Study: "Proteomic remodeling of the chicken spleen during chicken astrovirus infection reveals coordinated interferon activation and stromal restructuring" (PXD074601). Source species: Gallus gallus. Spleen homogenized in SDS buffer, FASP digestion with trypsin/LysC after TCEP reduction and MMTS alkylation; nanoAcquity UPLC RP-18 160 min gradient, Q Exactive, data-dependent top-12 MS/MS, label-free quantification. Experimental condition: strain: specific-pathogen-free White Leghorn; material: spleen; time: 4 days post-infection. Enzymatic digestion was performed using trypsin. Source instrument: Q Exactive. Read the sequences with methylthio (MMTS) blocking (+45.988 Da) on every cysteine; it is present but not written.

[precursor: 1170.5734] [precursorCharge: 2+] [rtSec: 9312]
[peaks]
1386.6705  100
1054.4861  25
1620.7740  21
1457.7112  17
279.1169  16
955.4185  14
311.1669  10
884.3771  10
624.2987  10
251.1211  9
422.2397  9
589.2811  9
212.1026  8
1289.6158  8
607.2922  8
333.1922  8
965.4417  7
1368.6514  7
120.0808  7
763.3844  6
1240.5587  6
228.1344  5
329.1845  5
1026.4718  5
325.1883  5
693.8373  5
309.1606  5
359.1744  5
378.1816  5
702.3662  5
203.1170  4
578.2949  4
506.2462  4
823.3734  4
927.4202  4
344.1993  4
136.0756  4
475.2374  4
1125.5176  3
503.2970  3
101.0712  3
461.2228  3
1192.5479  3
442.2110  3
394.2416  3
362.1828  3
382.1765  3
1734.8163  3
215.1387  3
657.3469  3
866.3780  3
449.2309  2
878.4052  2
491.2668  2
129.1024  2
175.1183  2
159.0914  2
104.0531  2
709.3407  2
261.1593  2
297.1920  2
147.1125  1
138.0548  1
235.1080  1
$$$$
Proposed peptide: FMVQTIYAPPNISDMEAVWK, firm
Formula: C108H162N24O30S2; Mass error: -0.3 ppm; Backbone bonds with an ion: 15 of 19; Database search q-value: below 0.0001
Fragment ions: 147.1125 -> y_1 | 333.1922 -> y_2 | 503.2970 -> y_4 | 763.3844 -> y_6 | 878.4052 -> y_7 | 965.4417 -> y_8 | 1192.5479 -> y_10 | 1289.6158 -> y_11 | 1386.6705 -> y_12 | 693.8373 -> y_12++ | 1457.7112 -> y_13 | 1620.7740 -> y_14 | 279.1169 -> b_2 | 378.1816 -> b_3 | 506.2462 -> b_4 | 607.2922 -> b_5 | 129.1024 -> y_1-H2O | 1368.6514 -> y_12-H2O | 589.2811 -> b_5-H2O | 702.3662 -> b_6-H2O | 251.1211 -> a_2 | 212.1026 -> int. PN | 215.1387 -> int. TI | 228.1344 -> int. VQ | 235.1080 -> int. YA | 325.1883 -> int. PNI | 329.1845 -> int. VQT | 359.1744 -> int. MVQ | 422.2397 -> int. PPNI | 624.2987 -> int. PPNISD | 101.0712 -> Q immonium | 104.0531 -> M immonium | 120.0808 -> F immonium | 136.0756 -> Y immonium | 159.0914 -> W immonium